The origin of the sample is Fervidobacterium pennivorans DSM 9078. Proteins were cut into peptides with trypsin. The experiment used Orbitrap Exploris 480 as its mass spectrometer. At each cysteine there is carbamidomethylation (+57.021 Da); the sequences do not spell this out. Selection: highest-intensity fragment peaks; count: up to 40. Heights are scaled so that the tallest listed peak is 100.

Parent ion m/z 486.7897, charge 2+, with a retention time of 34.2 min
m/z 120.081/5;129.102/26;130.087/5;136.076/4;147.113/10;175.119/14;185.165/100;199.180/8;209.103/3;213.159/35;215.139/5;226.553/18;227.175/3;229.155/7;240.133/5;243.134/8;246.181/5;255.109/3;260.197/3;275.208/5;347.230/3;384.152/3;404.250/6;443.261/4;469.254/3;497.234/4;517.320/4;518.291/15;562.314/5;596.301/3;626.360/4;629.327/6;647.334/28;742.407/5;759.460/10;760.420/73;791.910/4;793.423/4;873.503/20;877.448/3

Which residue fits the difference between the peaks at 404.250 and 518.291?
The gap amounts to 114.041; the matching residue is asparagine (N) at residue mass 114.043.

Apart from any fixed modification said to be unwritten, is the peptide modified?
No reportable modification.

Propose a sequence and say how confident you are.
1) VLLENGTVK (confidence 0.99)

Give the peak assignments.
129.10	y1-H2O+
130.09	y1-NH3+
147.11	y1+
185.17	a2+
199.18	LL-CO internal
213.16	b2+
215.14	LE-CO internal
227.18	LL internal
229.16	y2-NH3+
243.13	LE internal
246.18	y2+
347.23	y3+
404.25	y4+
518.29	y5+
629.33	y6-H2O+
647.33	y6+
742.41	y7-H2O+
760.42	y7+
873.50	y8+

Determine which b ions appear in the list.
b2.

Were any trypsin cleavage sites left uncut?
No, none.